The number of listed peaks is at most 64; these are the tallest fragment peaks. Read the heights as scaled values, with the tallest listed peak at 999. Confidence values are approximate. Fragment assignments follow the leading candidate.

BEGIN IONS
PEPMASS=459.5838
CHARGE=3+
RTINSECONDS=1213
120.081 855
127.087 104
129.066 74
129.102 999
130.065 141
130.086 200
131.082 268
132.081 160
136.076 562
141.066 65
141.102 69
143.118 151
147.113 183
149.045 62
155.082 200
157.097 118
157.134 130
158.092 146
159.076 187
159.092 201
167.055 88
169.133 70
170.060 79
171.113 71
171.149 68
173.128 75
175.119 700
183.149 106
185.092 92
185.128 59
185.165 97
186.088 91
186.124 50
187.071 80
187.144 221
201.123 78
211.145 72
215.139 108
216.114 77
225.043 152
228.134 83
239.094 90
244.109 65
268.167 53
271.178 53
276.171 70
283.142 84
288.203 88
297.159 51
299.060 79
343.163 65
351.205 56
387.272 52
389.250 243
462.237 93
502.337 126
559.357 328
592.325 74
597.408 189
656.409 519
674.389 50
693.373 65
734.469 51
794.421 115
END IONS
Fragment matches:
- y1, 175.119
- y2, 288.203
- y3, 389.250
- y4, 502.337
- y5, 559.357
- y6, 656.409
- b2, 276.171
- b4, 462.237
- y1-NH3, 158.092
- y2-NH3, 271.178
- y3-H2O++, 186.124
- internal PGI, 268.167
- internal QPG, 283.142
- imm(F), 120.081
Candidate: FKGEMQPGITLR 0.99
Bonds covered: 8 of 11
Measured neutral mass: 1375.730 Da
Stretches of unproven order: F1-K2, G3-E4, M5-Q6

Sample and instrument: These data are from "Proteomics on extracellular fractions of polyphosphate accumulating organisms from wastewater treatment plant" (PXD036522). Conditions of this sample: organism: polyphosphate accumulating organism enrichment (Ca. Accumulibacter, Dechloromonas); material: extracellular polymeric substances of enrichment biomass; treatment: 13C-acetate labelling; medium: mineral medium with acetate and yeast extract; setting: anaerobic-aerobic sequencing batch reactor, end of aerobic phase; extract: alkaline EPS extraction (0.1 M NaOH, 80 °C). Protease for the digest: trypsin. How were the spectra acquired? On Q Exactive, using HCD.